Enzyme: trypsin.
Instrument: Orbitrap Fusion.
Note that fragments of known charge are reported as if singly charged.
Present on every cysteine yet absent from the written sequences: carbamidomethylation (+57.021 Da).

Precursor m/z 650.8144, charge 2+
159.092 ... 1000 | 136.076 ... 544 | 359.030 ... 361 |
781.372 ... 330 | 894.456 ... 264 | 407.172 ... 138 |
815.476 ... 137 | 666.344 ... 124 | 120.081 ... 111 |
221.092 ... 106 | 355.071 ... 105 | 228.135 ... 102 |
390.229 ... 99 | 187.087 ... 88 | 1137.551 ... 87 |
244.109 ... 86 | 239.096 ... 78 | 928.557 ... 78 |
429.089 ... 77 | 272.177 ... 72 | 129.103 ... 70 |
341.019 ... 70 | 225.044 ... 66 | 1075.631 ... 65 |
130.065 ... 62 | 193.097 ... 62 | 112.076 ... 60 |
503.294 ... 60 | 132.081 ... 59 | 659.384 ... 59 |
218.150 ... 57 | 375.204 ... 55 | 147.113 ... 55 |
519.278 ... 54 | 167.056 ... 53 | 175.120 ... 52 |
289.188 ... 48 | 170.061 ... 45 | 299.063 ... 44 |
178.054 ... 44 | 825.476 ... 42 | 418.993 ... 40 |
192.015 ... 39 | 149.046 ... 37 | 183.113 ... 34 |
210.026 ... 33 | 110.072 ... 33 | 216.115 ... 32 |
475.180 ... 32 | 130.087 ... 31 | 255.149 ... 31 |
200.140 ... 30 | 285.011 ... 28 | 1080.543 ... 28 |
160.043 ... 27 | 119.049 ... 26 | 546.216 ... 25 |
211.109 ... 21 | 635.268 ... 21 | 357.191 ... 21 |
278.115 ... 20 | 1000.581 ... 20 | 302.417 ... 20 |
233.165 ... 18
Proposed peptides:
  YGWLDFETAAK | 99%
PTMs: none | Error: +0.5 ppm | Matched intensity: 56% | Observed mass: 1299.614 Da | Residues whose order the peaks leave open: E7-T8
Peak labels:
120.08 imm(F)
129.10 y1-H2O+
130.09 y1-NH3+
136.08 imm(Y)
147.11 y1+
159.09 imm(W)
193.10 a2+
200.14 y2-H2O+
216.12 internal GW-CO
218.15 y2+
221.09 b2+
244.11 internal GW
289.19 y3+
357.19 internal GWL
407.17 b3+
519.28 y5+
666.34 y6+
781.37 y7+
894.46 y8+
1080.54 y9+
1137.55 y10+